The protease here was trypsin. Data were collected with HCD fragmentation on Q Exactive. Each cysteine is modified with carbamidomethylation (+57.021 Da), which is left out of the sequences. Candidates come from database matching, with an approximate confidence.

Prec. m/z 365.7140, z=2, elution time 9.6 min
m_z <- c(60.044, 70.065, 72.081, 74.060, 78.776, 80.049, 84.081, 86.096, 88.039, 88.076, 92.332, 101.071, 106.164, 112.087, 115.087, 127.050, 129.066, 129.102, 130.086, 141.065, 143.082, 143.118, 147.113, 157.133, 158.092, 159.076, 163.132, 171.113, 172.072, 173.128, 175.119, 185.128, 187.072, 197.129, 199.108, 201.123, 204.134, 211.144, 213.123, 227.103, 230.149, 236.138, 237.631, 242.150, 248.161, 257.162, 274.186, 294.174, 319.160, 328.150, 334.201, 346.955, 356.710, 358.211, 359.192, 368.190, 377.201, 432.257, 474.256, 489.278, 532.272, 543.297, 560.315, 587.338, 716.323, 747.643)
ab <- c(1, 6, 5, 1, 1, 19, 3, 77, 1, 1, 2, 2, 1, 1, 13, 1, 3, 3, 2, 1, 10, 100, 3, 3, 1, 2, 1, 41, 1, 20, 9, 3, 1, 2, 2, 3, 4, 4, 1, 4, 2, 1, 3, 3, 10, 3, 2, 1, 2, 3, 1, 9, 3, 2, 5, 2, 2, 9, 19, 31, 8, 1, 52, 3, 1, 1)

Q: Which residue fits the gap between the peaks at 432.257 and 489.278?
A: Delta = 57.021; match: glycine (G) (residue mass 57.021).

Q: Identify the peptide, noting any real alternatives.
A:
* GLAGGTVR [strong, 90%]

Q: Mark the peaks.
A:
ion	m/z
y1+	175.119
y2+	274.186
y4+	432.257
y5+	489.278
y6+	560.315
b2+	171.113
b3+	242.150
y1-NH3+	158.092
y2-NH3+	257.162
y3-NH3+	358.211
y5-H2O++	236.138
a2+	143.118
prec-H2O++	356.710
int(AG-CO)	101.071
int(AG)	129.066
int(GT-H2O)	141.065
int(LA-CO)	157.133
int(GT)	159.076
int(TV-CO)	173.128
int(LA)	185.128
int(TV)	201.123
Imm-V	72.081
Imm-T	74.060
Imm-L/I	86.096
Imm-R-NH3	112.087

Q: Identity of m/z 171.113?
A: The peak at m/z 171.113 belongs to b2+, i.e. the first 2 residues (GL), charge 1+.

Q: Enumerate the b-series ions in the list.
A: b2 and b3.

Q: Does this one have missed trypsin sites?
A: There are none.